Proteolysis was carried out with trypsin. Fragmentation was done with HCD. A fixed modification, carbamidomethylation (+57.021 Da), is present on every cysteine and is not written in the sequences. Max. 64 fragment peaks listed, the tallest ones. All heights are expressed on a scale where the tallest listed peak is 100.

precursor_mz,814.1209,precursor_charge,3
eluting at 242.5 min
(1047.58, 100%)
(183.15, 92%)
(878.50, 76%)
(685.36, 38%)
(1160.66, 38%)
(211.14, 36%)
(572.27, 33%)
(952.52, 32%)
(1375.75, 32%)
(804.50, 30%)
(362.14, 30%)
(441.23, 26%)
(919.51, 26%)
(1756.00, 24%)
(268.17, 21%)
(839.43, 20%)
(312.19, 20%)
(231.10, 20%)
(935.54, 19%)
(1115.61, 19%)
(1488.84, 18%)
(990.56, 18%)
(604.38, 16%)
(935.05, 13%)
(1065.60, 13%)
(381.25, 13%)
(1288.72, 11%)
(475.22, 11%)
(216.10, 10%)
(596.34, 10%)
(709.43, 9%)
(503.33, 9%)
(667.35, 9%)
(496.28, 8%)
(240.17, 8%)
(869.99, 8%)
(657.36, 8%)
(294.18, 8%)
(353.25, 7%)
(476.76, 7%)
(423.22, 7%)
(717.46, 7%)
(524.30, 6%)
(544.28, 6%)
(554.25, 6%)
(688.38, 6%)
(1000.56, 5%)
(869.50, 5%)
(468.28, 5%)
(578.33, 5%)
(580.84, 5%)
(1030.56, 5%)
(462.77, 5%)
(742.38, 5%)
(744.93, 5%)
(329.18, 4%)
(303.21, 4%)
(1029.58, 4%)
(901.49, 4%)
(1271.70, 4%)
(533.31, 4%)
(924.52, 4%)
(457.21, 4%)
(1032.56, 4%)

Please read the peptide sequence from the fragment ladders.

Precursor m/z 814.1209, charge 3+, neutral mass 2439.341 Da.

From a start of water plus a proton (19.018), the y ions read from the C-terminal end:
y2 303.21: +284.19 = a gap that fits K + R (order open)
y4 503.33: +200.12 = a gap that fits L/I + S, or T + V (order open)
y5 604.38: +101.05 = T
y6 717.46: +113.08 = L/I
y7 804.50: +87.04 = S
y8 919.51: +115.01 = D
y9 990.56: +71.05 = A
y10 1047.58: +57.02 = G
y11 1160.66: +113.08 = L/I
y12 1288.72: +128.06 = Q
y13 1375.75: +87.03 = S
y14 1488.84: +113.09 = L/I
y ion 1756.00: +267.16 = an unresolved gap
Gap from the last y ion to MH+: 684.35 = an unresolved gap

b series (read from the N-terminus; start 1.007, a proton):
b2 211.14: +210.13 = a gap that fits L/I + P (order open)
b3 312.19: +101.05 = T
b4 441.23: +129.04 = E
b5 572.27: +131.04 = M
b6 685.36: +113.09 = L/I
b8 839.43: +154.07 = a gap that fits G + P (order open)
b9 952.52: +113.09 = L/I
b10 1065.60: +113.08 = L/I

Reading, N- to C-terminus: [gap 210.13]TEML[gap 154.07]LLSQLGADSLT[gap 200.12][gap 284.19] (unresolved stretches are given as masses). Leu and Ile weigh the same, so both are written L.

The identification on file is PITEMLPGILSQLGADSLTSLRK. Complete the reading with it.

PI accounts for the 210.13 gap (calc. 210.137).
PG accounts for the 154.07 gap (calc. 154.074).
SL accounts for the 200.12 gap (calc. 200.116).
RK accounts for the 284.19 gap (calc. 284.196).
Its calculated mass is 2439.341 Da, and the precursor gives 2439.341.

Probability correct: 99%
Ion assignments:
mz,ion
1047.58,y10
183.15,a2
878.50,y17++
685.36,b6
1160.66,y11
211.14,b2
572.27,b5
952.52,b9
1375.75,y13
804.50,y7
362.14,internal TEM
441.23,b4
919.51,y8
1756.00,y17
268.17,internal LPG
839.43,b8
312.19,b3
231.10,internal TE
935.54,y18++ isotope
1115.61,y21++
1488.84,y14
990.56,y9
604.38,y5
935.05,y18++
1065.60,b10
381.25,internal LPGI
1288.72,y12
475.22,internal ITEM
216.10,internal SQ
596.34,internal PGILSQ
503.33,y4
667.35,b6-H2O
869.99,y17-NH3++
657.36,a6
294.18,b3-H2O
423.22,b4-H2O
717.46,y6
524.30,y10++
544.28,a5
688.38,y13++
1000.56,y19++
869.50,y17-H2O++
468.28,internal PGILS
580.84,y11++
1030.56,y10-NH3
744.93,y14++
329.18,internal LSQ
303.21,y2
1029.58,y10-H2O
1271.70,y12-NH3
924.52,a9